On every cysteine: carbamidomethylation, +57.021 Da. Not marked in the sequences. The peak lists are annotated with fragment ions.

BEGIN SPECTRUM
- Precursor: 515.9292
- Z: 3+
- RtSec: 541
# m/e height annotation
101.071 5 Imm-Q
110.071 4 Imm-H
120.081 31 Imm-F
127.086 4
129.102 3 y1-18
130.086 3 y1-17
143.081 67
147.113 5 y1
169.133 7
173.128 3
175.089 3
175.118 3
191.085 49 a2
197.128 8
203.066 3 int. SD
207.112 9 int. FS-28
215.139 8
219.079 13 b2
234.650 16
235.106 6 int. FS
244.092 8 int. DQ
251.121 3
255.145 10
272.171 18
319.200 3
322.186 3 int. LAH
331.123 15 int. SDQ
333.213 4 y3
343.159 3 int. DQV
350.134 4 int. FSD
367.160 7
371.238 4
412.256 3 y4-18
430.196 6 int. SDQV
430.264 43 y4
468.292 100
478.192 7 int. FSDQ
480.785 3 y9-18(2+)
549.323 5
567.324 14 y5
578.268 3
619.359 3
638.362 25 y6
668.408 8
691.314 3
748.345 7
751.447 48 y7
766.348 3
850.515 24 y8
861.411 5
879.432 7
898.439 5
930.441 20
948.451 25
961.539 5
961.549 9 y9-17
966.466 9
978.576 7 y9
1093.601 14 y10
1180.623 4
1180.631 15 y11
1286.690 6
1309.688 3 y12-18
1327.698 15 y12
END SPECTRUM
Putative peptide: SMFSDQVLAHPSVK - 99%
Mods: none; Calculated mass: 1544.7657 Da; Precursor error: +0.0 ppm; Matched intensity: 52%; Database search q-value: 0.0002

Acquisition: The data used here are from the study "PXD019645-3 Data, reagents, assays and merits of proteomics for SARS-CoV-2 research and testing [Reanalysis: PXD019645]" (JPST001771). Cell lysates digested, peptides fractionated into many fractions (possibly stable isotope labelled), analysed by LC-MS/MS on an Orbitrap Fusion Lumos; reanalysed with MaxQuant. Recorded for this sample: material: cells. The peptides result from digestion with trypsin. Acquisition was done on Orbitrap Fusion Lumos.